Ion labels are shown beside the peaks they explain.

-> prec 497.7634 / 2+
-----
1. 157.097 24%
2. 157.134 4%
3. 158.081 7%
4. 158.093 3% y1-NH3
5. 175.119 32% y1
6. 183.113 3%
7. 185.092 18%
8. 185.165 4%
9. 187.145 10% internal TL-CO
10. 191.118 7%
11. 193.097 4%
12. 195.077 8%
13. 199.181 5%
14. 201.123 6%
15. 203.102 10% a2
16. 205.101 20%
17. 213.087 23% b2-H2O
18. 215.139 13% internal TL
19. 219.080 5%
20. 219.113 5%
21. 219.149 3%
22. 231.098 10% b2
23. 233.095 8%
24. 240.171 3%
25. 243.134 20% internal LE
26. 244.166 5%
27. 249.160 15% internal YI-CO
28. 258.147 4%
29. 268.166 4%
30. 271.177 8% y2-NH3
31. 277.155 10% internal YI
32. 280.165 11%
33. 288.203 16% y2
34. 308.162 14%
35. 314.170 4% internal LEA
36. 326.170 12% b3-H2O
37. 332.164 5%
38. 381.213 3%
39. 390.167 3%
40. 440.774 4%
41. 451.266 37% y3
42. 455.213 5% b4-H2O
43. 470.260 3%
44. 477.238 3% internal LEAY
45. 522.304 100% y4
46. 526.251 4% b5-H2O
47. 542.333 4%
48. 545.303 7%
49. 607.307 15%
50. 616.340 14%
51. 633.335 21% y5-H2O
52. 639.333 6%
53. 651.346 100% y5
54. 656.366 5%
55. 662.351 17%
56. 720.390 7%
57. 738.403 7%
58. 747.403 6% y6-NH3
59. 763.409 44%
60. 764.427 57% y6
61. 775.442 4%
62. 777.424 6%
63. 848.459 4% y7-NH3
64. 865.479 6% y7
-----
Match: ETLEAYIR (confidence 0.99)
Elemental formula: C44H71N11O15
Precursor mass error: -0.9 ppm
Matched intensity: 62%
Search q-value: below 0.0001
From protein: Ribonuclease Y (rny, O67622)
Residues: 474-481
Taxon: Aquifex aeolicus
Precursor neutral mass: 993.512 Da
Residues whose order the peaks leave open: none

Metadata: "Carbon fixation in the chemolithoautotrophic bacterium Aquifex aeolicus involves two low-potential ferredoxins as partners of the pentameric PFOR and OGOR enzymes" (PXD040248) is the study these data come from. The sample analysed here came from Aquifex aeolicus. Sample details: strain: VF5; material: cells; medium: SME mineral medium with thiosulfate under H2/CO2; time: late exponential phase; extract: total protein extract (5% SDS), S-Trap digestion. The proteins underwent trypsin digestion. Acquisition: HCD on Q Exactive.